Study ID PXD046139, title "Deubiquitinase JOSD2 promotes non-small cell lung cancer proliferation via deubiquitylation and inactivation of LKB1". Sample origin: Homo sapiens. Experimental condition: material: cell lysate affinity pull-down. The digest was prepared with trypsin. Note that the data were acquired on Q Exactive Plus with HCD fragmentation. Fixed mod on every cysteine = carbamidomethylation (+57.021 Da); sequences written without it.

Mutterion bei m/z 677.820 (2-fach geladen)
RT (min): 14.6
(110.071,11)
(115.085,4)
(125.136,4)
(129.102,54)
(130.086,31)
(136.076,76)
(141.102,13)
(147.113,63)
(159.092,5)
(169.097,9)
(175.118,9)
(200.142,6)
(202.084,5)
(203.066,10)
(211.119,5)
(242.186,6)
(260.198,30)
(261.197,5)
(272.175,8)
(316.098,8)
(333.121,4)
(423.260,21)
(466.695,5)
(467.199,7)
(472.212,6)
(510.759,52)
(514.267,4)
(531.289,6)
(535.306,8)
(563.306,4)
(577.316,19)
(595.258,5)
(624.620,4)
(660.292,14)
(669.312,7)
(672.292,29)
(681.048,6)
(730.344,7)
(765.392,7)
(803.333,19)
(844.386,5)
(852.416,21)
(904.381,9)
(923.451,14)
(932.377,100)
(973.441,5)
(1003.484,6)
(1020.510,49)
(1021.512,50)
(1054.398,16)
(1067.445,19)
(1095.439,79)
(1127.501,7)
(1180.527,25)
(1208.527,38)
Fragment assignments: 932.377 [b8], 1095.439 [b9], 136.076 [imm. Y], 147.113 [y1], 129.102 [y1-H2O], 1208.527 [b10], 130.086 [y1-NH3], 260.198 [y2], 672.292 [b6], 1180.527 [a10], 423.260 [y3], 803.333 [b7], 1067.445 [a9], 904.381 [a8], 1127.501 [y9], 669.312 [precursor-NH3++], 472.212 [b4], 242.186 [y2-H2O], 466.695 [b8++], 211.119 [b2-NH3]
Possible sequences:
- ARDEAEMEYLK - 99%
Molecular formula: C57H91N15O21S
Theoretical neutral mass: 1353.6235 Da
Explained intensity: 61%
Backbone bonds with an ion: 7 of 10
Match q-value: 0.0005